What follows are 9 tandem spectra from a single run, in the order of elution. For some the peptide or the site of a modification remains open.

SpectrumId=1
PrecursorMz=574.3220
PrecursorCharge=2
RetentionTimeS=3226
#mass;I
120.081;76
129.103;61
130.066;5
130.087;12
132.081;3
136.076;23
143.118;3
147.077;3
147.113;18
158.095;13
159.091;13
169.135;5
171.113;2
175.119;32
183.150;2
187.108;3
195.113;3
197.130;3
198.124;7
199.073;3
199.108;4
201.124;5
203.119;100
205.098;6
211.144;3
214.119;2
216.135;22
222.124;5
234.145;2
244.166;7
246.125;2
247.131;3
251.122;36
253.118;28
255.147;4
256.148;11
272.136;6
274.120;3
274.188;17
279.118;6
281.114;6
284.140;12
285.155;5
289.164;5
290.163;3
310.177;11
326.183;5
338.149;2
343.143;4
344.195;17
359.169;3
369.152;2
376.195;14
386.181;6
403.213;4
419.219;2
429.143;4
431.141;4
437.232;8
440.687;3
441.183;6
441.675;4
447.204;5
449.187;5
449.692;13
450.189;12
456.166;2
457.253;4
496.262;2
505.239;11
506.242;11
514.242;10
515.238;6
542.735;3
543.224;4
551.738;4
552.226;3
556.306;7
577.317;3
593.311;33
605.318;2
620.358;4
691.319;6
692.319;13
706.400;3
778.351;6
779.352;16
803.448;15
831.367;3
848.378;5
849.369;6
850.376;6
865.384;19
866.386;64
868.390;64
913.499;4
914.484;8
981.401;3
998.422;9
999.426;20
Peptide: SKQPLPWYK at M+1
Chance of being right: 99%
Peak identities:
147.113  y1+
310.177  y2+
496.262  y3+
593.311  y4+
706.400  y5+
803.448  y6+
216.135  b2+
344.195  b3+
129.103  y1-H2O+
130.087  y1-NH3+
914.484  y7-NH3+
198.124  b2-H2O+
199.108  b2-NH3+
326.183  b3-H2O+
136.076  Imm-Y
159.091  Imm-W

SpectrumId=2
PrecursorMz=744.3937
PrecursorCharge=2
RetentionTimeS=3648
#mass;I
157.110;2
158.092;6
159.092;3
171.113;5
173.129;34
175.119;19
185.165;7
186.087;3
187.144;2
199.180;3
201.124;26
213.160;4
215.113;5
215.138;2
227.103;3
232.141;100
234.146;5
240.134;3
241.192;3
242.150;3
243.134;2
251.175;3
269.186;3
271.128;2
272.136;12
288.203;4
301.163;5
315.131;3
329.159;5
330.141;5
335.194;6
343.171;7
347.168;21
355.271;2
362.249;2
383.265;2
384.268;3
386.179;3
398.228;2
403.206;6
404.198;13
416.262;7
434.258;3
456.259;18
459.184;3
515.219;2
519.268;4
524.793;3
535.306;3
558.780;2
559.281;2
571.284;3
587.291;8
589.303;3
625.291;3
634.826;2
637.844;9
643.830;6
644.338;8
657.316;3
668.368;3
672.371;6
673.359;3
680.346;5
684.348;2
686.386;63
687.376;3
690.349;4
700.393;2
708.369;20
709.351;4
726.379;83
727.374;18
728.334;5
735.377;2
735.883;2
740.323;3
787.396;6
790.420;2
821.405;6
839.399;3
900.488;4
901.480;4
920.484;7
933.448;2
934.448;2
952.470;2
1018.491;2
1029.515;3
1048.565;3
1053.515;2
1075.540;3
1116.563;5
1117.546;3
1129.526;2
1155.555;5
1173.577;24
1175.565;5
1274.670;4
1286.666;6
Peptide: SLIGSEIDHTVTSK at M+1
Chance of being right: 99%
Peak identities:
234.146  y2+
335.194  y3+
434.258  y4+
535.306  y5+
672.371  y6+
787.396  y7+
900.488  y8+
1029.515  y9+
1116.563  y10+
558.780  y10++
1173.577  y11+
587.291  y11++
1286.666  y12+
643.830  y12++
201.124  b2+
700.393  b7+
952.470  b9+
1053.515  b10+
1155.555  y11-H2O+
634.826  y12-H2O++
934.448  b9-H2O+
173.129  a2+
735.377  prec-NH3++
559.281  y10++ isotope
644.338  y12++ isotope
735.883  prec-NH3++ isotope

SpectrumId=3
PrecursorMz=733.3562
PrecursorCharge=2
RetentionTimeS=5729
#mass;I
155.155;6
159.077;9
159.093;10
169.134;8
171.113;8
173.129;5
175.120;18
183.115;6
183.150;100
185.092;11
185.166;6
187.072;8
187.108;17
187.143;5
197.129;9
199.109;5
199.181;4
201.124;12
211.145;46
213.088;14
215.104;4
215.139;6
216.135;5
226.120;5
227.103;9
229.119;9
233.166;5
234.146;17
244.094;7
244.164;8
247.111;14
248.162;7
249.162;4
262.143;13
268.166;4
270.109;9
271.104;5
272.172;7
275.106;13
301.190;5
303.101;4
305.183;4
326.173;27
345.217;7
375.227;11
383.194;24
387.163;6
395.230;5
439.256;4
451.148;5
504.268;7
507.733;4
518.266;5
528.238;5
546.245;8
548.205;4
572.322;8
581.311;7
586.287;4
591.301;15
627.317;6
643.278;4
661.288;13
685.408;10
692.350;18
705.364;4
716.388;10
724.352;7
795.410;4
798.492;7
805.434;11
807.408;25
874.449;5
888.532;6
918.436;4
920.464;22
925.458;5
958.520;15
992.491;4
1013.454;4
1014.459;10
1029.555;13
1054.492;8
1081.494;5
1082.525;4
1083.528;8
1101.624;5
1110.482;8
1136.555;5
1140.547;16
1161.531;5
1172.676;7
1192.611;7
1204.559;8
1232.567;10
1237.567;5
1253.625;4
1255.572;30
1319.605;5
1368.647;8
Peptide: [+26.0157]-LADGYDLTSELDK
Chance of being right: 85%
Peak identities:
262.143  y2+
375.227  y3+
504.268  y4+
591.301  y5+
692.350  y6+
805.434  y7+
920.464  y8+
1083.528  y9+
1140.547  y10+
1255.572  y11+
211.145  b2+
326.173  b3+
383.194  b4+
661.288  b6+
1319.605  b12+
1237.567  y11-H2O+
643.278  b6-H2O+
183.150  a2+
724.352  prec-H2O++
159.077  internal-AD-CO
187.072  internal-AD
187.143  internal-LT-CO
197.129  internal-LT-H2O
201.124  internal-DL-CO
215.139  internal-LT
229.119  internal-DL
244.094  internal-ADG
451.148  internal-DGYD

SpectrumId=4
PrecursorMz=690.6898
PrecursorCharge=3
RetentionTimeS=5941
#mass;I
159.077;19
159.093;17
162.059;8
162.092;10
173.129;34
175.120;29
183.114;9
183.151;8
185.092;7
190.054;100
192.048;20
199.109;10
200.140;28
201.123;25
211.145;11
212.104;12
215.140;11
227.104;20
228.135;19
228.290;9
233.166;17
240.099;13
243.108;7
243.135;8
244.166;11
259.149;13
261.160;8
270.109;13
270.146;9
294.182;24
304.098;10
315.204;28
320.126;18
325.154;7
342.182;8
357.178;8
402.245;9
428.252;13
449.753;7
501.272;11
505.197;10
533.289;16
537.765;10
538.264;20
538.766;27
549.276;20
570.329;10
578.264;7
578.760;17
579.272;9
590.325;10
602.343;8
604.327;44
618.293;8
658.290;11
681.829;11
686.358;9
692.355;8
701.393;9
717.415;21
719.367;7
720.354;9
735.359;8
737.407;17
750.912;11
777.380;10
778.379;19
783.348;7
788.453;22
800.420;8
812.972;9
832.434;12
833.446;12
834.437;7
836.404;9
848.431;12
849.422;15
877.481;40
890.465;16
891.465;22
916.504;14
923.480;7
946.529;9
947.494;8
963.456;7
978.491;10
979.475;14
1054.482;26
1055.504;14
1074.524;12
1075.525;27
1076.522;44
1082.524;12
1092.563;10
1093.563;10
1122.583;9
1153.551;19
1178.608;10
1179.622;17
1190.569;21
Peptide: IEYDHPVEAVQAIAMLNR at M+1
Chance of being right: 99%
Peak identities:
175.120  y1+
402.245  y3+
533.289  y4+
604.327  y5+
717.415  y6+
788.453  y7+
916.504  y8+
832.434  y15++
978.491  y17++
243.135  b2+
658.290  b5+
1054.482  b9+
1153.551  b10+
836.404  b7-H2O+
215.140  a2+

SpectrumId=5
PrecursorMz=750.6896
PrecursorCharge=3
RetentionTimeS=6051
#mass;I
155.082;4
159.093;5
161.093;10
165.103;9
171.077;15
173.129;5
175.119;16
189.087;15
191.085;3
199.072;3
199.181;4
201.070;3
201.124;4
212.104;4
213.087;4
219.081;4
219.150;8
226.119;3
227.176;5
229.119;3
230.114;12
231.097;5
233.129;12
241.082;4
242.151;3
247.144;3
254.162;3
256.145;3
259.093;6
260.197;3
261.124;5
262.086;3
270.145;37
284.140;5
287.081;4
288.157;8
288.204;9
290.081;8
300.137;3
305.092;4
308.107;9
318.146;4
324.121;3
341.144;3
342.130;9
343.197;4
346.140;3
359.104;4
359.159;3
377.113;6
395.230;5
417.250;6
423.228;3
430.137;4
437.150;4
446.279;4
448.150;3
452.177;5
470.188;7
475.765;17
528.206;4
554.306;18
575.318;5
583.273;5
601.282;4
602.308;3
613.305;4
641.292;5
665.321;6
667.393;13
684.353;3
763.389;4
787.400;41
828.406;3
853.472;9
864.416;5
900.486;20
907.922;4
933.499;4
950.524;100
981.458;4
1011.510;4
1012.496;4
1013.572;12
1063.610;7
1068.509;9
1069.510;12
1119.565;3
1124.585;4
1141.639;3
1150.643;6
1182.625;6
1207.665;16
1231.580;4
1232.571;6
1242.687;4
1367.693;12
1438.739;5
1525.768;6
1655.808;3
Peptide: STVFC[+57.0215]ESAC[+57.0215]GSIPWLHELR at M+1
Chance of being right: 99%
Peak identities:
175.119  y1+
288.204  y2+
417.250  y3+
554.306  y4+
667.393  y5+
853.472  y6+
950.524  y7+
475.765  y7++
1063.610  y8+
1150.643  y9+
1207.665  y10+
1367.693  y11+
684.353  y11++
1438.739  y12+
1525.768  y13+
763.389  y13++
907.922  y15++
981.458  y16++
189.087  b2+
288.157  b3+
933.499  y7-NH3+
171.077  b2-H2O+
270.145  b3-H2O+
161.093  a2+
173.129  internal-TV-CO
201.124  internal-TV
219.150  internal-VF-CO
247.144  internal-VF
256.145  internal-PW-CO
262.086  internal-C[+57.0215]E-CO
284.140  internal-PW
287.081  internal-C[+57.0215]GS-H2O
290.081  internal-C[+57.0215]E
305.092  internal-C[+57.0215]GS
308.107  internal-FC[+57.0215]
359.104  internal-C[+57.0215]ES-H2O
377.113  internal-C[+57.0215]ES
437.150  internal-FC[+57.0215]E
448.150  internal-C[+57.0215]ESA
159.093  Imm-W

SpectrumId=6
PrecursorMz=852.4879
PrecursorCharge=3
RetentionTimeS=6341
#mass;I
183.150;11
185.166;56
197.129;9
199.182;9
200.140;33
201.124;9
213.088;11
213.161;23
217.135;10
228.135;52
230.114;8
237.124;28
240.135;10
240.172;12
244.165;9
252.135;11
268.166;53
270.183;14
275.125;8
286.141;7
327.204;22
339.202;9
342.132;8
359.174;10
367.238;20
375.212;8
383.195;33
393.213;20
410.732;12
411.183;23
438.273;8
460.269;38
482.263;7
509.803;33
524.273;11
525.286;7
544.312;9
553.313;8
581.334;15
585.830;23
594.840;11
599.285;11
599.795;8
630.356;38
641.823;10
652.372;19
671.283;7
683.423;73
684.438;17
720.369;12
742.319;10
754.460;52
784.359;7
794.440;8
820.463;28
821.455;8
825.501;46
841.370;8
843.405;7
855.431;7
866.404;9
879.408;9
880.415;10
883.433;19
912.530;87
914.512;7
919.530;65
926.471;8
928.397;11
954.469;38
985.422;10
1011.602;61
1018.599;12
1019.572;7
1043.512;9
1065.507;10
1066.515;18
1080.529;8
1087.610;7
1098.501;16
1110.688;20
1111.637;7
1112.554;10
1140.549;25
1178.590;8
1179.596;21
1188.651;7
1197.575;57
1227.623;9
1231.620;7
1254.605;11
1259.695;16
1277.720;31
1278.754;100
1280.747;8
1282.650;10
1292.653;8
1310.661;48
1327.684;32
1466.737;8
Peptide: [+42.0106]-KDPVVAPAVVSTAPAVVSAAPAVVAAR
Chance of being right: 35%
Other contenders: K[+42.0106]DPVVAPAVVSTAPAVVSAAPAVVAAR [20%]
Same sequence; the site is what is uncertain.
Peak identities (best match):
683.423  y7+
754.460  y8+
825.501  y9+
912.530  y10+
1011.602  y11+
1278.754  y14+
286.141  b2+
383.195  b3+
482.263  b4+
581.334  b5+
652.372  b6+
375.212  b7++
820.463  b8+
410.732  b8++
919.530  b9+
460.269  b9++
1018.599  b10+
509.803  b10++
553.313  b11++
1277.720  b13+
1087.610  b11-H2O+
544.312  b11-H2O++
594.840  b12-H2O++
1259.695  b13-H2O+
630.356  b13-H2O++
1111.637  b24-NH3++
197.129  internal-PV
213.088  internal-DP
230.114  internal-SAA
240.135  internal-APA
268.166  internal-VAP
270.183  internal-VVA
339.202  internal-VAPA
367.238  internal-PVVA
438.273  internal-PAVVA

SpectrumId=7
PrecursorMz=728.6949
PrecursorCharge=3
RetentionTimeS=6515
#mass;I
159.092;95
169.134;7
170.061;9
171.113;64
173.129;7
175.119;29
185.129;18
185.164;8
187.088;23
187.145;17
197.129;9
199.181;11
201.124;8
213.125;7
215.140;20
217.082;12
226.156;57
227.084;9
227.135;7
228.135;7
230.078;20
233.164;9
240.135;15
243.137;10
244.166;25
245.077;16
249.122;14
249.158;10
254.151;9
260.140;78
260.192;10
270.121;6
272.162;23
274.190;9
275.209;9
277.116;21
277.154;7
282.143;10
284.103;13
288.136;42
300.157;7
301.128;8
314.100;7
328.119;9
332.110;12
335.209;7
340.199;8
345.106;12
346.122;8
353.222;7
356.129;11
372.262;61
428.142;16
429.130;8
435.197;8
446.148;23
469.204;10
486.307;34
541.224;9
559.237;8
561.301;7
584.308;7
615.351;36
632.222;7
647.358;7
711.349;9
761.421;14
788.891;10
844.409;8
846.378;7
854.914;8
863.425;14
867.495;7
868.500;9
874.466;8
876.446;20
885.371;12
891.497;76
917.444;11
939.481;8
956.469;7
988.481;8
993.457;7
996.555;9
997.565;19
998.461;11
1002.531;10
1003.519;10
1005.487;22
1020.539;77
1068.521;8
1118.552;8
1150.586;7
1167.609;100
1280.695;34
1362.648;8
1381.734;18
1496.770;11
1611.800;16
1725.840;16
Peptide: GITWNDDTLFEYLENPKK at M+1
Chance of being right: 99%
Peak identities:
275.209  y2+
372.262  y3+
486.307  y4+
615.351  y5+
891.497  y7+
1020.539  y8+
1167.609  y9+
584.308  y9++
1280.695  y10+
1381.734  y11+
1496.770  y12+
1611.800  y13+
1725.840  y14+
863.425  y14++
956.469  y15++
171.113  b2+
272.162  b3+
874.466  y7-NH3+
1002.531  y8-H2O+
1003.519  y8-NH3+
1150.586  y9-NH3+
854.914  y14-NH3++
254.151  b3-H2O+
885.371  b8-H2O+
998.461  b9-H2O+
244.166  a3+
187.145  internal-IT-CO
197.129  internal-IT-H2O
215.140  internal-IT
217.082  internal-DT
226.156  internal-PK
230.078  internal-ND
243.137  internal-LE
260.140  internal-TW-CO
277.154  internal-YL
288.136  internal-TW
314.100  internal-DDT-H2O
332.110  internal-DDT
340.199  internal-NPK
345.106  internal-NDD
159.092  Imm-W

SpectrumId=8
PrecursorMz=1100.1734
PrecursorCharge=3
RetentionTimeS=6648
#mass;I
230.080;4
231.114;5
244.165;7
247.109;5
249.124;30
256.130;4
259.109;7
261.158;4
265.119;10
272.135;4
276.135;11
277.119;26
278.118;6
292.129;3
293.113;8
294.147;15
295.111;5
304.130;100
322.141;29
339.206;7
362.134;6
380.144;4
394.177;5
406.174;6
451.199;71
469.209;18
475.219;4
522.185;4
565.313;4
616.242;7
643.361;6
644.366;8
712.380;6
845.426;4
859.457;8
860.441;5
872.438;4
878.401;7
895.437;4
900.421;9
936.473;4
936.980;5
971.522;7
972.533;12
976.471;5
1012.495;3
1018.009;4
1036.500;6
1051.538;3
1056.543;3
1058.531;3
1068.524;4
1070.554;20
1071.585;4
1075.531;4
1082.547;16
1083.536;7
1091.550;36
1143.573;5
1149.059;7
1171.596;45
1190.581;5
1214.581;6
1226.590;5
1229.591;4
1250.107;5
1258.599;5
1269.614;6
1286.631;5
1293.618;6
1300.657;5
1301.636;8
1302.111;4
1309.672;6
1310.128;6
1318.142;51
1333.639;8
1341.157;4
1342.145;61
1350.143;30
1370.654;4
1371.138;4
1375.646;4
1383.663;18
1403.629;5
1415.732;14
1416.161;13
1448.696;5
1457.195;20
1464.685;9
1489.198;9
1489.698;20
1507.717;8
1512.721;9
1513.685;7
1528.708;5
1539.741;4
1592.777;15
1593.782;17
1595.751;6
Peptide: [+57.0215]-YTFM[+15.9949]PSAMDFYQTSLRDPAFYQLYNR
Chance of being right: 75%
Peak identities:
565.313  y4+
1171.596  y9+
1286.631  y10+
872.438  y14++
936.473  y15++
1018.009  y16++
1091.550  y17++
1149.059  y18++
1214.581  y19++
1250.107  y20++
1293.618  y21++
1342.145  y22++
1489.198  y24++
1539.741  y25++
322.141  b2+
469.209  b3+
616.242  b4+
272.135  y2-NH3+
1269.614  y10-NH3+
1082.547  y17-H2O++
1333.639  y22-NH3++
1457.195  y24-CH4SO++
1507.717  y25-CH4SO++
304.130  b2-H2O+
451.199  b3-H2O+
294.147  a2+
231.114  internal-TF-H2O
249.124  internal-TF
256.130  internal-PSA
278.118  internal-YN
292.129  internal-YQ
295.111  internal-FM[+15.9949]
936.980  y15++ isotope
1489.698  y24++ isotope

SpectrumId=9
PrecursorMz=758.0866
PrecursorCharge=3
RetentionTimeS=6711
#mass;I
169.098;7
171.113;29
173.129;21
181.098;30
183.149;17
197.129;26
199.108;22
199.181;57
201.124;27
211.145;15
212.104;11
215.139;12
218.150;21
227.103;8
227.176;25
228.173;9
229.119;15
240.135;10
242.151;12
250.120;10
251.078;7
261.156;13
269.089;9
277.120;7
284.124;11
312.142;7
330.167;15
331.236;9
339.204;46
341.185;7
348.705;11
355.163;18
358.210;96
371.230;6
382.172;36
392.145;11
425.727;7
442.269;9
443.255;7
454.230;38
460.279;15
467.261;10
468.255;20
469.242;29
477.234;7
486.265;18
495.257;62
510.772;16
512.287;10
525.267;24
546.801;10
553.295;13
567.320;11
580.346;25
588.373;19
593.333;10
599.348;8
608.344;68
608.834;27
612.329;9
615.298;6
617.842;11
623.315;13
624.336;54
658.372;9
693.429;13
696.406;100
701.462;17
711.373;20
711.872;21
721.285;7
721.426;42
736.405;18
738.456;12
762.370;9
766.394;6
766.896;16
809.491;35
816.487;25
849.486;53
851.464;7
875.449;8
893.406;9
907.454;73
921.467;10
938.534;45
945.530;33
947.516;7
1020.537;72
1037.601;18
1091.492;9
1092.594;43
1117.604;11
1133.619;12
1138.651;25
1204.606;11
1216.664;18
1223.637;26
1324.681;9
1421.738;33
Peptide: VPAADVAPEGLLTVELPIQPNK at M+1
Chance of being right: 90%
Peak identities:
261.156  y2+
358.210  y3+
486.265  y4+
599.348  y5+
696.406  y6+
348.705  y6++
809.491  y7+
938.534  y8+
1037.601  y9+
1138.651  y10+
197.129  b2+
339.204  b4+
454.230  b5+
553.295  b6+
624.336  b7+
907.454  b10+
1020.537  b11+
1133.619  b12+
341.185  y3-NH3+
468.255  y4-H2O+
469.242  y4-NH3+
1216.664  b13-H2O+
240.135  internal-PAA
284.124  internal-PEG
330.167  internal-TVE
355.163  internal-PAAD
525.267  internal-PAADVA

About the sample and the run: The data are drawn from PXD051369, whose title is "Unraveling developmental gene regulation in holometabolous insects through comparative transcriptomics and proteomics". Source species: Bombyx mori. Experimental condition: material: whole animal; time: pupa, day 3 post-pupation; stage: pupa. Protein digestion was performed with trypsin. The instrument was Orbitrap Exploris 480, and the fragmentation method was HCD.